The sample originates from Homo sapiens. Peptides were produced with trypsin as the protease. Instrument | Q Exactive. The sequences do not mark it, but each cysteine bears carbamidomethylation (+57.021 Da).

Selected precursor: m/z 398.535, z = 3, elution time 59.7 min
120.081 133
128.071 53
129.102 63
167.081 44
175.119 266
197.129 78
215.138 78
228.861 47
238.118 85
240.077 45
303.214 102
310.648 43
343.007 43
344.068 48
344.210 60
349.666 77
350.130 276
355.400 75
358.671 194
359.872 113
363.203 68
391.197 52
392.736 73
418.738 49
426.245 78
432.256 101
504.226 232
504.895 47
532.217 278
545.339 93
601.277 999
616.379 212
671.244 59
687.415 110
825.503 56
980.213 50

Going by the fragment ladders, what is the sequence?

A precursor at m/z 398.535 with charge 3+ means a neutral mass of 1192.583 Da.

y ladder, starting at 19.018 for water plus a proton, read from the C-terminus:
y1 175.119: +156.101 = R
y2 303.214: +128.095 = K
y3 432.256: +129.042 = E
y4 545.339: +113.083 = L/I
y5 616.379: +71.040 = A
y6 687.415: +71.036 = A
From: last y ion; to: whole peptide (MH+); difference: 506.18 = a stretch that the mass alone does not identify

So far the sequence reads <506.18>AALEKR, with masses in place of the unread parts. L = Leu or Ile.

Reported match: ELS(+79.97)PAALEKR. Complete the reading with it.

Gap 506.18 -> ELS(+79.97)P (506.178)
Whole peptide: calculated 1192.585 Da, measured 1192.583.

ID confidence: secure, 99%
Interpreted peaks: y1 = 175.119, a2 = 215.138, y2 = 303.214, y6 2+ = 344.210, y7 2+ = 392.736, y3 = 432.256, y4 = 545.339, y5 = 616.379, y6 = 687.415